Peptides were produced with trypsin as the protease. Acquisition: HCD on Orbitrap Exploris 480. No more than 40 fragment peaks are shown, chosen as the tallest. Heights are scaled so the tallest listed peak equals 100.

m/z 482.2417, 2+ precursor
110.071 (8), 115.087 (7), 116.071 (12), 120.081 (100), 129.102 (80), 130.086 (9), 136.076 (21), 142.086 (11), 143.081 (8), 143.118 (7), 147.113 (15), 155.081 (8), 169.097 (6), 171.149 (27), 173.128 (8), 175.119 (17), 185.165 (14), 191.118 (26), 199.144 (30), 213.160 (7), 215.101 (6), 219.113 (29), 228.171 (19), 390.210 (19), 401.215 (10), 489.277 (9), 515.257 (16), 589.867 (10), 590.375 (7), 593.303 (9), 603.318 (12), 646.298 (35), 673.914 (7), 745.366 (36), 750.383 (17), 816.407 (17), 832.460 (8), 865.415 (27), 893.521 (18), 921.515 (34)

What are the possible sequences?
- FAVMNPER | 99%

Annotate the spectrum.
  120.081 immonium F
  175.119 y1
  191.118 a2
  219.113 b2
  401.215 y3
  515.257 y4
  646.298 y5
  745.366 y6
  816.407 y7

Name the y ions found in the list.
y1, y3, y4, y5, y6 and y7.

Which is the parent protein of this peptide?
Iron-containing alcohol dehydrogenase (DWX27_07410, A0AAQ0RSI3, Bacteroides intestinalis), residues 173 to 180; number of other genes with the same peptide: 6.